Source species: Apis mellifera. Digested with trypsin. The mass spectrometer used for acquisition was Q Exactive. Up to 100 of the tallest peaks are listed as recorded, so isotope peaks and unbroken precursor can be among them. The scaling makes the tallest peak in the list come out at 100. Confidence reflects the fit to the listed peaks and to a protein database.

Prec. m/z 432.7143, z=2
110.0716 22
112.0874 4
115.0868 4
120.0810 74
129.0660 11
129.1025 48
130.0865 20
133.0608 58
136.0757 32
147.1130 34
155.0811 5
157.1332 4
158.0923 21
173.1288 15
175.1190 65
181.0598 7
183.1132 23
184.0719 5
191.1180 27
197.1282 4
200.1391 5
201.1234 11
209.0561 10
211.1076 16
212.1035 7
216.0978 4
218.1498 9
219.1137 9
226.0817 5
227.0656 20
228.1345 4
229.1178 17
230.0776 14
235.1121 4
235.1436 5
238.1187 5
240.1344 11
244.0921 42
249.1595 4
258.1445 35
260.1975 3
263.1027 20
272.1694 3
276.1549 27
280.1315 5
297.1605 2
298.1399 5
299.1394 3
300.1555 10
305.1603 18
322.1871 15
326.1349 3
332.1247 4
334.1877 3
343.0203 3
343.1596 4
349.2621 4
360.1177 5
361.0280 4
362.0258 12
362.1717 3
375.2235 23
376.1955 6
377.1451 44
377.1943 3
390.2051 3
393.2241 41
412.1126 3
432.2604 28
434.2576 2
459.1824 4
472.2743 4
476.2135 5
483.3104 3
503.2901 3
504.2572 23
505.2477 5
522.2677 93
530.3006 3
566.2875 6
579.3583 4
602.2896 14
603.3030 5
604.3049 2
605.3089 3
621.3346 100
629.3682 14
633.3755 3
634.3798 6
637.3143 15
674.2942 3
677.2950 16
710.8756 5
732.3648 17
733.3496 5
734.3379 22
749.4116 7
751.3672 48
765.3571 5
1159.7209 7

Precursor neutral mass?
The neutral mass is 863.414 Da, from (m/z − 1.00728) × 2.

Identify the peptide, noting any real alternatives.
DQVEAFR - very strong, 99%

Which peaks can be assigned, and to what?
y1 175.12, y2 322.19, y3 393.22, y4 522.27, y5 621.33, b2 244.09, b3 343.16, y1-NH3 158.09, y2-NH3 305.16, y3-NH3 376.20, y4-H2O 504.26, y6-NH3 732.36, b2-H2O 226.08, b2-NH3 227.07, b3-NH3 326.13, a2 216.10, internal VEA 300.16, immonium R-NH3 112.09, immonium F 120.08

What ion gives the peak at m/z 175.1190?
m/z 175.1190 is due to y1, that is, the last residue (R), charge 1+.

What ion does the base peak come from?
The ion observed at m/z 621.3346 is y5. It represents the last 5 residues (VEAFR), charge 1+.

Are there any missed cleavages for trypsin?
Missed cleavages: none.

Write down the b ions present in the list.
b2 and b3.